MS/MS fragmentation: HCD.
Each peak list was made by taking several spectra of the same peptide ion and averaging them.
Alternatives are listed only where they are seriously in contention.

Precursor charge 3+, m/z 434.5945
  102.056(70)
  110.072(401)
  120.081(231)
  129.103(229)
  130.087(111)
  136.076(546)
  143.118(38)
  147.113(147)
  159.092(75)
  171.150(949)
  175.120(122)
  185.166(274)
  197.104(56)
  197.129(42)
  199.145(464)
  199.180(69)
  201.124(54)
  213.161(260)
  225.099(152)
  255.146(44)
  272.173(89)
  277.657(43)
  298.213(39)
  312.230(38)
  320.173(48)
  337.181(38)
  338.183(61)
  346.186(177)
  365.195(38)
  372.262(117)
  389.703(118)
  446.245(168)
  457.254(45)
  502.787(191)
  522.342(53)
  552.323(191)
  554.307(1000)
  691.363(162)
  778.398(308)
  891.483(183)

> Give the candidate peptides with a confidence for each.
1. VVVLLSHPANPR - 99%

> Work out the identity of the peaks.
mz,ion
110.072,imm H
171.150,a2
175.120,y1
185.166,internal-VL-CO
197.104,internal-SH-CO
199.145,b2
201.124,internal-LS
213.161,internal-VL
225.099,internal-SH
255.146,y2-NH3
272.173,y2
277.657,y5^2+
298.213,b3
312.230,internal-VVL
320.173,internal-LSH-H2O
338.183,internal-LSH
346.186,y6^2+
389.703,y7^2+
446.245,y8^2+
457.254,y4
502.787,y9^2+
552.323,y10^2+
554.307,y5
691.363,y6
778.398,y7
891.483,y8

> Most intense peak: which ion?
What appears at m/z 554.307 is y5, namely the last 5 residues (PANPR), charge 1+.